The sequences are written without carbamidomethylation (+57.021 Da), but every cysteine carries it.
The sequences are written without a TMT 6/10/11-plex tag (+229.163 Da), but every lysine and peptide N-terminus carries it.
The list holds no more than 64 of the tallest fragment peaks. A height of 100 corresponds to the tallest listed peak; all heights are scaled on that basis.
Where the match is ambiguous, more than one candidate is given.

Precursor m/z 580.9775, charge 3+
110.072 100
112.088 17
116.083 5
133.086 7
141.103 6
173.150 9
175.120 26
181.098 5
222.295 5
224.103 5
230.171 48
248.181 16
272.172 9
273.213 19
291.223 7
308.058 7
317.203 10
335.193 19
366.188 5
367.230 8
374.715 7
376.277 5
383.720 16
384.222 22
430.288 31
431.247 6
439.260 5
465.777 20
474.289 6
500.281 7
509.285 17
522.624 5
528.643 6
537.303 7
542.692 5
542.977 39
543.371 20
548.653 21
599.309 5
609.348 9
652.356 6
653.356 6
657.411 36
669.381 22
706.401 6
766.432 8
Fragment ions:
y1 175.120
y2 272.172
y6 669.381
y6++ 335.193
y7 766.432
y7++ 383.720
b1 317.203
b2 430.288
b3 543.371
b4 657.411
y6-NH3 652.356
y7-H2O++ 374.715
b6-H3PO4++ 439.260
imm(H) 110.072
imm(R-NH3) 112.088
tag ion 230.171
Match: SLLNHT[Phospho]PPSGRPR 0.99
PTMs: phosphorylation on T6
Molecular formula: C69[13C]4H123N23[15N]O23P
Mass error: +4.1 ppm
Explained intensity: 56%
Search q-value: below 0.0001
Protein: Serine/threonine-protein kinase tousled-like 1 (Tlk1, Q8C0V0)
Species: Mus musculus
Residues whose order the peaks leave open: H5-T6, P8-R11

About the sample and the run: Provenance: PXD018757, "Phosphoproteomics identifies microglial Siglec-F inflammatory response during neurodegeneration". Biological source: Mus musculus. The sample: method: TMT labelled, phosphopeptide enrichment, LC-MS/MS. Peptides were generated by digestion with trypsin. Fragmentation = HCD.